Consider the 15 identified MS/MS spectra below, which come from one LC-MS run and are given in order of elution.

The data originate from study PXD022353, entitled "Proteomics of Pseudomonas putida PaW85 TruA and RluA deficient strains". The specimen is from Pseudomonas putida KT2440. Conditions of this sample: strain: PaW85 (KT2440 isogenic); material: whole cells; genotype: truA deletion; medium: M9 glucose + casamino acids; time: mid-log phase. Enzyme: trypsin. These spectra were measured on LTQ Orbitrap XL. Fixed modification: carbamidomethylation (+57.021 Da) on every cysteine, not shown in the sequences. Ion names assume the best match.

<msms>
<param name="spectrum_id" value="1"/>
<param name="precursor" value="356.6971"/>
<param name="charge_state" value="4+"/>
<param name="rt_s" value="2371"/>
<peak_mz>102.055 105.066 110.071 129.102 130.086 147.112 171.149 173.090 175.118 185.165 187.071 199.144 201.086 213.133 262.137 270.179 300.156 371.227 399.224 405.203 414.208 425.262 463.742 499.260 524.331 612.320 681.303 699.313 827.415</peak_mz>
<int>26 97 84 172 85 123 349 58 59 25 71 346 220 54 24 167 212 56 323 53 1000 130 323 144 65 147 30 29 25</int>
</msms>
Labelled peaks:
ion	m/z
y1	147.112
y2	262.137
y5	612.320
y7	827.415
y7^2	414.208
y8^2	463.742
b2	199.144
b3	270.179
b4	399.224
y1-H2O	129.102
y1-NH3	130.086
y7-H2O^2	405.203
a2	171.149
a4	371.227
int. AE-CO	173.090
int. AE	201.086
int. VAE	300.156
Imm-E	102.055
Imm-H	110.071
Best match: VVAEVVSQGRHDK (prob. 99%)
PTMs: none
Formula: C60H102N20O20
From protein: Large ribosomal subunit protein bL21 (rplU, Q88Q10)
Protein's organism: Pseudomonas putida
Neutral mass: 1422.759 Da
Stretches of unproven order: S7-Q8, G9-H11

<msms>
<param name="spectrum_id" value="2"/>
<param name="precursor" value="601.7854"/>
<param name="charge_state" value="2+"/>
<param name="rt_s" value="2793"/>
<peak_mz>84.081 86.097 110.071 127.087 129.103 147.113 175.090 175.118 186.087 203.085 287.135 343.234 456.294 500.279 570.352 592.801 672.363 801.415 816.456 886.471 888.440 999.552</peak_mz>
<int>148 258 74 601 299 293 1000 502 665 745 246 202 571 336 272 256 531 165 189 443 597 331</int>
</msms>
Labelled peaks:
ion	m/z
y1	175.118
y4	456.294
y6	672.363
y7	801.415
y8	888.440
b2	186.087
a3	287.135
Imm-L/I	86.097
Best match: ANESESEPLAR (prob. 99%)
PTMs: none
Formula: C48H79N15O21
From protein: Transcriptional regulator, TetR family (PP_2824, Q88J25)
Protein's organism: Pseudomonas putida
Neutral mass: 1201.556 Da
Stretches of unproven order: A1-N2, S6-E7, P8-A10

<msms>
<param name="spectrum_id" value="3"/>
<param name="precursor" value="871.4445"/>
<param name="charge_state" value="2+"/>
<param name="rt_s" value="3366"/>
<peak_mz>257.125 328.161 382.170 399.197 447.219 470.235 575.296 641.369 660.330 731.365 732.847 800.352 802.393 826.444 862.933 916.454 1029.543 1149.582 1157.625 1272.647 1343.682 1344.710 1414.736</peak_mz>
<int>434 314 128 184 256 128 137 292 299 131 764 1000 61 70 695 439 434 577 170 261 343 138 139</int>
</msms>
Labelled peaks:
ion	m/z
y4	447.219
y7	660.330
y8	731.365
y9	802.393
y10	916.454
y11	1029.543
y12	1157.625
y13	1272.647
y14	1343.682
y15	1414.736
b3	257.125
b4	328.161
b5	399.197
b6	470.235
b9	826.444
b5-NH3	382.170
precursor-NH3^2	862.933
Best match: GAQAAADKINAAGGVNGEK (prob. 99%)
PTMs: none
Formula: C71H120N24O27
From protein: Branched-chain amino acid ABC transporter, periplasmic amino acid-binding protein (BraC-like) (PP_4867, Q88DF8)
Protein's organism: Pseudomonas putida
Neutral mass: 1740.874 Da
Stretches of unproven order: G1-Q3, G13-V15, N16-K19

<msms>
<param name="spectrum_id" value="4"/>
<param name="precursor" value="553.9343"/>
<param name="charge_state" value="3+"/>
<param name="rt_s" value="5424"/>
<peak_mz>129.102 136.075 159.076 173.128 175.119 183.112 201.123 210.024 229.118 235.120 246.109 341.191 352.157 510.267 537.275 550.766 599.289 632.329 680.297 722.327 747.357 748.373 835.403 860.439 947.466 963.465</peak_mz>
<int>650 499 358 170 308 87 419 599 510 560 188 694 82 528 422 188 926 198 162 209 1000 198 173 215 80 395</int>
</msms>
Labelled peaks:
ion	m/z
y1	175.119
y7	722.327
y8	835.403
y9	963.465
y10^2	550.766
y11^2	599.289
b2	229.118
a2	201.123
Imm-Y	136.075
Best match: LDAYPHQLSGGMSQR (prob. 99%)
PTMs: none
Formula: C70H110N22O23S
From protein: ABC-type dipeptide transporter (dppD, Q88PH1)
Protein's organism: Pseudomonas putida
Neutral mass: 1658.781 Da
Stretches of unproven order: L1-D2, A3-Y4, S9-Q14

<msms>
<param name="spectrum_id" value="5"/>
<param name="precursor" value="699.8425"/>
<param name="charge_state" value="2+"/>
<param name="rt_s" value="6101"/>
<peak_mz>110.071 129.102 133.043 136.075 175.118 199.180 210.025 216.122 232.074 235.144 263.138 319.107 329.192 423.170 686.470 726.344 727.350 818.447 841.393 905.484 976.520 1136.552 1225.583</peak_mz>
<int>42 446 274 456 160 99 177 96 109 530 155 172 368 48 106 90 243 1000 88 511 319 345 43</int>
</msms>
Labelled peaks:
ion	m/z
y1	175.118
y7	818.447
y8	905.484
y9	976.520
y10	1136.552
b2	263.138
b3	423.170
a2	235.144
int. CA	232.074
int. CAS	319.107
Imm-C(cam)	133.043
Imm-Y	136.075
Best match: VYCASPAYLQAR (prob. 90%)
PTMs: only the fixed ones
Formula: C62H95N17O18S
From protein: Transcriptional regulator, LysR family (PP_3811, Q88GB3)
Protein's organism: Pseudomonas putida
Neutral mass: 1397.670 Da
Stretches of unproven order: V1-Y2, P6-A11

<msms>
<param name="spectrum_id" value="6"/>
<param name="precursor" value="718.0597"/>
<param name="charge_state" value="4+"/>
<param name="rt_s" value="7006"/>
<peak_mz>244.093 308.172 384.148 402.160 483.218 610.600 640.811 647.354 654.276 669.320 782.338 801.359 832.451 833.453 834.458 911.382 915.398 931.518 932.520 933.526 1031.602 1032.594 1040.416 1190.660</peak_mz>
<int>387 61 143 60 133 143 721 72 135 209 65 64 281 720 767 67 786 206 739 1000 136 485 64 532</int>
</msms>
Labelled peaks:
ion	m/z
y13^2	801.359
y15^2	915.398
y15^3	610.600
b3	308.172
b5	654.276
b6	782.338
b7	911.382
b8	1040.416
Best match: HAVWCQEEPMNQGAWYSSQHHMR (prob. 90%)
PTMs: only the fixed ones
Formula: C123H173N39O36S3
From protein: 2-oxoglutarate dehydrogenase E1 component (sucA, Q88FA9)
Protein's organism: Pseudomonas putida
Neutral mass: 2868.210 Da
Stretches of unproven order: H1-V3, W4-C5, P9-M10, N11-R23

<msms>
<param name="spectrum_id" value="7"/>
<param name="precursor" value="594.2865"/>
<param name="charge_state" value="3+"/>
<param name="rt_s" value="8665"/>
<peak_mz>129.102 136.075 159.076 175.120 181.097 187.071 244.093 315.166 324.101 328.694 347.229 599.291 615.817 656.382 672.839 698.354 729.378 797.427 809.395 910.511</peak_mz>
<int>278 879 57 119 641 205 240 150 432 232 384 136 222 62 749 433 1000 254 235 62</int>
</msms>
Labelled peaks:
ion	m/z
y5	656.382
y5^2	328.694
y10^2	615.817
y11^2	672.839
y12^2	729.378
y13^2	809.395
b2	324.101
int. INS	315.166
Imm-Y	136.075
Best match: YCINSVCIDLRPRD (prob. 90%)
PTMs: only the fixed ones
Formula: C74H121N23O24S2
From protein: Peptide methionine sulfoxide reductase MsrB (msrB, Q88LQ6)
Protein's organism: Pseudomonas putida
Neutral mass: 1779.838 Da
Stretches of unproven order: S5-D9, L10-D14

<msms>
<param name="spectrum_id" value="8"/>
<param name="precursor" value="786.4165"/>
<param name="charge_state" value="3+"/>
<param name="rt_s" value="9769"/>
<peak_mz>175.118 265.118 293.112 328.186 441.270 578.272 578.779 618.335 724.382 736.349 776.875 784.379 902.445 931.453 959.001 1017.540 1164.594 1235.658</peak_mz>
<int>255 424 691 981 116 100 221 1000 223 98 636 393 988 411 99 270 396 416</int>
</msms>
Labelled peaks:
ion	m/z
y1	175.118
y11	1235.658
y11^2	618.335
y13^2	724.382
y17^2	902.445
y18^2	959.001
b3	328.186
b4	441.270
Best match: VLDLIGNNAPDPHASLHSAFLR (prob. 90%)
PTMs: none
Formula: C105H165N31O31
From protein: Deoxyguanosinetriphosphate triphosphohydrolase-like protein (dgt, Q88L33)
Protein's organism: Pseudomonas putida
Neutral mass: 2356.228 Da
Stretches of unproven order: V1-D3, G6-A9, P10-D11, P12-L21

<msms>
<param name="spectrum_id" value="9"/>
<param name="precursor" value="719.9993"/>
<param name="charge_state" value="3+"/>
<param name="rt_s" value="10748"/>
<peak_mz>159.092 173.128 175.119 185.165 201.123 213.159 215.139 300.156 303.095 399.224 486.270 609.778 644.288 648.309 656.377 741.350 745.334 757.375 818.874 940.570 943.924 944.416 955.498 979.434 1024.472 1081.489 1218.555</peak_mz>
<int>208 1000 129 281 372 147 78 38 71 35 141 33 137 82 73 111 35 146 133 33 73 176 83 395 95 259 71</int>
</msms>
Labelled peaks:
ion	m/z
y1	175.119
y9	1024.472
y10	1081.489
y11	1218.555
y11^2	609.778
y14^2	745.334
y15^2	818.874
y17^2	943.924
y18^2	979.434
b2	201.123
a2	173.128
Best match: SIASYFAAEHGPSVCGMAFR (prob. 90%)
PTMs: only the fixed ones
Formula: C95H140N26O28S2
From protein: 4-hydroxyphenylpyruvate dioxygenase (hpd, Q88HC7)
Protein's organism: Pseudomonas putida
Neutral mass: 2156.976 Da
Stretches of unproven order: S1-I2, S4-Y5, A7-E9, P12-F19

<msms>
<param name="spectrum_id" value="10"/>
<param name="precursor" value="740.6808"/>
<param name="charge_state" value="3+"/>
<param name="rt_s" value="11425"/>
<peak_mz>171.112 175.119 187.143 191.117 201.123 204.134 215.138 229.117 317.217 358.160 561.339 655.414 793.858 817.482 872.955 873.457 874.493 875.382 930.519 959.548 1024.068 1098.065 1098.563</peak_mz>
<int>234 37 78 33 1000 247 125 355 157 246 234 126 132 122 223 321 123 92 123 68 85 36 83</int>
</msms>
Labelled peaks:
ion	m/z
y2	204.134
y3	317.217
y5	561.339
y13^2	793.858
b2	229.117
b3	358.160
a2	201.123
int. IG	171.112
Best match: DIELYSMCEHHMLPFIGK (prob. 90%)
PTMs: only the fixed ones
Formula: C99H150N24O28S3
From protein: GTP cyclohydrolase 1 1 (folE1, Q88LV4)
Protein's organism: Pseudomonas putida
Neutral mass: 2219.021 Da
Stretches of unproven order: D1-I2, L4-Y5, S6-L13, P14-F15, G17-K18

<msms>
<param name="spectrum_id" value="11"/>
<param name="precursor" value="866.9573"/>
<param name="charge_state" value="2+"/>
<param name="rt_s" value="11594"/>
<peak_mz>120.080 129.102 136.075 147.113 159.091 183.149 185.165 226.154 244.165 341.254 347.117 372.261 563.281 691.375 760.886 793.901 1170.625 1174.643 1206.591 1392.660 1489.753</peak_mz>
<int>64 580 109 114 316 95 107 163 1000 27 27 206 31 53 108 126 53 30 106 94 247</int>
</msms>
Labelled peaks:
ion	m/z
y1	147.113
y2	244.165
y5	563.281
y10	1206.591
y11	1392.660
b3	341.254
b9	1170.625
b12	1489.753
b13^2	793.901
y1-H2O	129.102
y2-H2O	226.154
int. WC	347.117
Imm-F	120.080
Imm-W	159.091
Best match: KIVWCLEQLGFDPK (prob. 90%)
PTMs: only the fixed ones
Formula: C81H125N19O21S
From protein: Carbamoyltransferase (PP_4944, Q88D83)
Protein's organism: Pseudomonas putida
Neutral mass: 1731.900 Da
Stretches of unproven order: K1-V3, C5-L9, G10-D12

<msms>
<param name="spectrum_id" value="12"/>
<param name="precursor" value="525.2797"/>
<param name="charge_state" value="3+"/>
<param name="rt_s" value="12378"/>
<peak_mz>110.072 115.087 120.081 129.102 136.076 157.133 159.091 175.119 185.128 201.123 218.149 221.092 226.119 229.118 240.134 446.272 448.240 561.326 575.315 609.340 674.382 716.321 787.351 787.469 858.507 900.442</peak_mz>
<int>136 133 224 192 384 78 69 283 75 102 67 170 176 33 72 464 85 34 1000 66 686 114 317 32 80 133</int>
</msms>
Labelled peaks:
ion	m/z
y1	175.119
y4	446.272
y5	575.315
y6	674.382
y7	787.469
y8	858.507
b2	221.092
b7	716.321
b8	787.351
b9	900.442
int. AL-CO	157.133
int. AL	185.128
int. VE-CO	201.123
int. VE	229.118
int. PAA	240.134
Imm-Y	136.076
Best match: YGEPTPAALVESALR (prob. 99%)
PTMs: none
Formula: C70H112N18O23
From protein: 4-hydroxy-3-methylbut-2-en-1-yl diphosphate synthase (flavodoxin) (ispG, Q88PJ7)
Protein's organism: Pseudomonas putida
Neutral mass: 1572.817 Da
Stretches of unproven order: Y1-G2, E3-A7, S12-L14

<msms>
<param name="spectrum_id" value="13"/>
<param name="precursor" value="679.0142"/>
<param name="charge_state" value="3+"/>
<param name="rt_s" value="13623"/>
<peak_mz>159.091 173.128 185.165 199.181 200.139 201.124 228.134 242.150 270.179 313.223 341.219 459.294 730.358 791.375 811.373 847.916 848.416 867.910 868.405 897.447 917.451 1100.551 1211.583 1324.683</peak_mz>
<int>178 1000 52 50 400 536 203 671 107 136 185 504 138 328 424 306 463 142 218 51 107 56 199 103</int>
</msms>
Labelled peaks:
ion	m/z
y6	730.358
y10	1100.551
y15^2	791.375
y16^2	847.916
y17^2	897.447
b3	242.150
b4	341.219
a4	313.223
int. GLV	270.179
y16^2 M+1	848.416
Best match: AGLVIGTDHAAEAVMGFFTK (prob. 90%)
PTMs: none
Formula: C92H143N23O27S
From protein: NH(3)-dependent NAD(+) synthetase (nadE, Q88DF6)
Protein's organism: Pseudomonas putida
Neutral mass: 2034.021 Da
Stretches of unproven order: A1-L3, G6-A10, A11-V14, M15-K20

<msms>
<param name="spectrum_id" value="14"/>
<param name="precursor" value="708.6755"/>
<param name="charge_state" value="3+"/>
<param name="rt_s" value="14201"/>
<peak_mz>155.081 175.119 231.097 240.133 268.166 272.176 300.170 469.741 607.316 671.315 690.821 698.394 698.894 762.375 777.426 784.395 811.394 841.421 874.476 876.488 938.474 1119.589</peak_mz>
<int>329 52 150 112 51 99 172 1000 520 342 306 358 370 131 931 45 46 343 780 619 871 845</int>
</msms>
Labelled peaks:
ion	m/z
y1	175.119
y5	671.315
y6	784.395
y7	841.421
y8	938.474
y8^2	469.741
y5-CH4SO	607.316
y7-CH4SO	777.426
y8-CH4SO	874.476
int. GIP	268.166
Best match: YDLNFAEYGIPGLTFM[Oxidation]TR (prob. 90%)
PTMs: oxidation on M16
Formula: C98H142N22O29S
From protein: Basic-amino-acid specific porin OprD (oprD, Q88NK1)
Protein's organism: Pseudomonas putida
Neutral mass: 2123.005 Da
Stretches of unproven order: Y1-I10, T14-T17

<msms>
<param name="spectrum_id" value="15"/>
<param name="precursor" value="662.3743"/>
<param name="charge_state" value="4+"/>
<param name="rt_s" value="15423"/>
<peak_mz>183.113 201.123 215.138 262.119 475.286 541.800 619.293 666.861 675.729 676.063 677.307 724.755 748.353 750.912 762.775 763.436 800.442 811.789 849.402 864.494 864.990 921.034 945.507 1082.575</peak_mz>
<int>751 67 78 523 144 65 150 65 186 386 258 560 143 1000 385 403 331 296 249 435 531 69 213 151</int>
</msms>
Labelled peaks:
ion	m/z
y5	475.286
y9	945.507
y10	1082.575
y10^2	541.800
y12^2	666.861
y14^2	750.912
y15^2	800.442
y16^2	864.494
b5-NH3	619.293
y16^2 M+1	864.990
Best match: QVFNFALVKVPAHLHELLDASGLK (prob. 90%)
PTMs: none
Formula: C124H196N32O32
Neutral mass: 2645.468 Da
Stretches of unproven order: Q1-V8, P11-A12, H13-L14, E16-D19, A20-K24